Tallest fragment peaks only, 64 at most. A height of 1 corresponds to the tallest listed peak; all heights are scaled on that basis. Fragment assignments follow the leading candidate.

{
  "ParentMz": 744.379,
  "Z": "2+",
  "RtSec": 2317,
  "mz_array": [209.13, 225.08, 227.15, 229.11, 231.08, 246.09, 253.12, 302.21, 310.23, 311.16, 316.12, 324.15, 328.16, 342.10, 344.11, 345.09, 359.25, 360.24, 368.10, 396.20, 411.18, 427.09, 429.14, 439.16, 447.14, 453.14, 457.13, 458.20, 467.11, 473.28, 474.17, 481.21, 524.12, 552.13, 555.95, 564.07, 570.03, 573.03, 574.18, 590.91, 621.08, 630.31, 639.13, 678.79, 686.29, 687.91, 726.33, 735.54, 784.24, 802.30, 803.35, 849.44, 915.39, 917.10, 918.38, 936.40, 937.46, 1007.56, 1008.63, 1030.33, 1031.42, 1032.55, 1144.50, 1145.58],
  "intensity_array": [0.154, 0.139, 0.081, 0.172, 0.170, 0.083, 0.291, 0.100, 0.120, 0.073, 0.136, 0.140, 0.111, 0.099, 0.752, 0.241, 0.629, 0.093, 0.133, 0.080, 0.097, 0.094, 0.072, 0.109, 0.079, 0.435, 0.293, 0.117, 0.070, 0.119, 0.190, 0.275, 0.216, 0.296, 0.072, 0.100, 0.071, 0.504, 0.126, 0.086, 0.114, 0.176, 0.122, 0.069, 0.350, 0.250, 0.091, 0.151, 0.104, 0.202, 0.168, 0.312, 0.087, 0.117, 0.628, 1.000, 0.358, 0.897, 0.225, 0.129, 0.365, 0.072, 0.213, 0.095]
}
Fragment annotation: 229.11 is b2 | 246.09 is y2 | 316.12 is a3 | 342.10 is y3-17 | 344.11 is b3 | 359.25 is y3 | 360.24 is y3+i | 453.14 is a4 | 457.13 is y4-17 | 458.20 is y4-17+i | 474.17 is y4 | 481.21 is b4 | 524.12 is a5 | 552.13 is b5 | 573.03 is y10^2 or y5 | 630.31 is y11^2 | 639.13 is b6 | 678.79 is y12-18^2 | 686.29 is y6 | 687.91 is y12^2 | 735.54 is parent-18^2 | 784.24 is b7-18 | 802.30 is b7 | 849.44 is y7 | 915.39 is b8 | 936.40 is y8 | 937.46 is y8+i | 1007.56 is y9 | 1008.63 is y9+i | 1144.50 is y10 | 1145.58 is y10+i
Best candidate: IDDHASYIVDLAR
Assignment confidence: 99%
Molecular formula: C65H102N18O22
Cleavages seen: 11 of 12
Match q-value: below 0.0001
Protein's organism: Bacillus subtilis
Observed mass: 1486.743 Da
Order taken from the database: A12-R13

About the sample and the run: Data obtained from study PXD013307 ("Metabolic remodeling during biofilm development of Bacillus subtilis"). Source species: Bacillus subtilis subsp. subtilis NCIB 3610 = ATCC 6051 = DSM 10. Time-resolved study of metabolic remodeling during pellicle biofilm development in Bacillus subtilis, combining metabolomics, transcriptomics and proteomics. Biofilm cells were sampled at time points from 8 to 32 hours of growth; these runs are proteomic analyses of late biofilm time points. Experimental condition: strain: NCIB 3610; material: pellicle biofilm cells; time: 28 h. The digest was prepared with trypsin. Precursors were fragmented using HCD. Fragments were measured at unit resolution, so match them within 0.5 m/z.